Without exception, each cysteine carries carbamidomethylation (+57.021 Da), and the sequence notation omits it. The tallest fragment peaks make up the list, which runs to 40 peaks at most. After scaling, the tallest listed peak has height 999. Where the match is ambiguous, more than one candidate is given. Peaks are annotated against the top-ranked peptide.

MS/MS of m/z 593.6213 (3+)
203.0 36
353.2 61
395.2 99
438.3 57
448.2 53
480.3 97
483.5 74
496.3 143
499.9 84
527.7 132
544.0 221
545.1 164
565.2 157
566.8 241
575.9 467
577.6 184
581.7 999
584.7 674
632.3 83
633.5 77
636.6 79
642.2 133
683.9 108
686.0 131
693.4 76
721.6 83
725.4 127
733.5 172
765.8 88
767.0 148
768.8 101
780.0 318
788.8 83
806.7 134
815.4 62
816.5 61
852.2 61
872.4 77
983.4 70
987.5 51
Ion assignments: 203.0 b2, 395.2 y3, 448.2 b5, 496.3 y4, 527.7 b11++, 632.3 b7, 642.2 b13++, 683.9 b14-H2O++, 686.0 y13-H2O++, 725.4 y6, 733.5 b15-H2O++, 780.0 y15-H2O++, 788.8 y15++, 852.2 b9, 983.4 b10
Leading candidate: TTGMGAIYGMAQTTVDR[+6.0201] (confident, 99%)
Calculated monoisotopic mass: 1777.8434 Da
Error: -0.8 ppm
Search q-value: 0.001
From protein: Sphingosine-1-phosphate lyase 1 (SGPL1, O95470)
Residues: 519-535
Protein's organism: Homo sapiens

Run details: The biological material was derived from Homo sapiens. Sample conditions: strain: Flp-In T-REx 293; material: cells; time: 3 h induction. Proteins were digested with trypsin. Spectra from LTQ Orbitrap Elite. The fragment scans are low resolution (about ±0.5 m/z).